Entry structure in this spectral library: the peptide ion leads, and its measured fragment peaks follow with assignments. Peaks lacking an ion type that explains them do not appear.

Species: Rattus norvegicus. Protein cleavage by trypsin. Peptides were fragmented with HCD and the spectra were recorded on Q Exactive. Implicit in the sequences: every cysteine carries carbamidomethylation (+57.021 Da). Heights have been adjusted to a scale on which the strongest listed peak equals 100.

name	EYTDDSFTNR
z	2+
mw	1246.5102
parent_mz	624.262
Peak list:
175.118 | 25 [y1]
265.118 | 100 [a2]
275.102 | 12 [b2-18]
289.162 | 12 [y2]
293.114 | 11 [b2]
332.109 | 10 [TDD internal]
376.147 | 13 [b3-18]
390.209 | 33 [y3]
537.279 | 28 [y4]
607.284 | 15 [y5-17]
739.335 | 48 [y6]
854.362 | 55 [y7]
955.410 | 83 [y8]
$$$$
Certainty: 0.99

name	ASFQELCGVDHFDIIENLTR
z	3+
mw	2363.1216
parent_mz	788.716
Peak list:
159.077 | 20 [b2]
175.119 | 33 [y1]
207.113 | 53 [SF-28 internal]
230.114 | 13 [QE-28 internal]
235.108 | 20 [SF internal]
253.093 | 18 [DH internal]
258.108 | 32 [QE internal]
276.135 | 93 [FQ internal]
276.167 | 17 [y2]
288.135 | 50 [b3-18]
363.165 | 12 [SFQ internal]
405.177 | 27 [FQE internal]
432.153 | 17 [CGVD internal]
434.204 | 14 [b4]
503.295 | 44 [y4]
563.247 | 15 [b5]
629.335 | 21 [y10^2]
632.335 | 67 [y5]
745.420 | 69 [y6]
764.892 | 32 [y13^2]
836.396 | 16 [y14-17^2]
844.906 | 64 [y14^2]
858.505 | 58 [y7]
901.450 | 62 [y15^2]
956.968 | 31 [y16-18^2]
965.969 | 59 [y16^2]
973.531 | 100 [y8]
1021.488 | 56 [y17-17^2]
1030.005 | 17 [y17^2]
1103.542 | 13 [y18^2]
1120.599 | 95 [y9]
1257.661 | 52 [y10]
1372.682 | 59 [y11]
1528.771 | 16 [y13]
1529.776 | 17 [y13 13C]
$$$$
Certainty: 0.99

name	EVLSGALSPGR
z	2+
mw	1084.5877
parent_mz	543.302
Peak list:
155.082 | 6 [PG internal]
158.093 | 7 [y1-17]
175.119 | 35 [y1]
201.124 | 100 [a2]
211.108 | 13 [b2-18]
216.099 | 9 [SGA internal]
229.118 | 62 [b2]
242.151 | 16 [GAL internal]
312.166 | 8 [y3-17]
324.193 | 11 [b3-18]
329.192 | 17 [y3]
416.220 | 33 [y4]
529.312 | 17 [y5]
600.346 | 17 [y6]
657.366 | 53 [y7]
744.399 | 79 [y8]
857.485 | 50 [y9]
$$$$
Certainty: 0.99

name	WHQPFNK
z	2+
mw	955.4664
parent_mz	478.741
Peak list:
147.113 | 81 [y1]
159.092 | 68 [immonium W]
261.157 | 34 [y2]
266.125 | 24 [b4-18^2]
324.145 | 100 [b2]
385.702 | 17 [y6^2]
452.205 | 32 [b3]
505.276 | 67 [y4]
616.309 | 50 [y5-17]
$$$$
Certainty: 0.99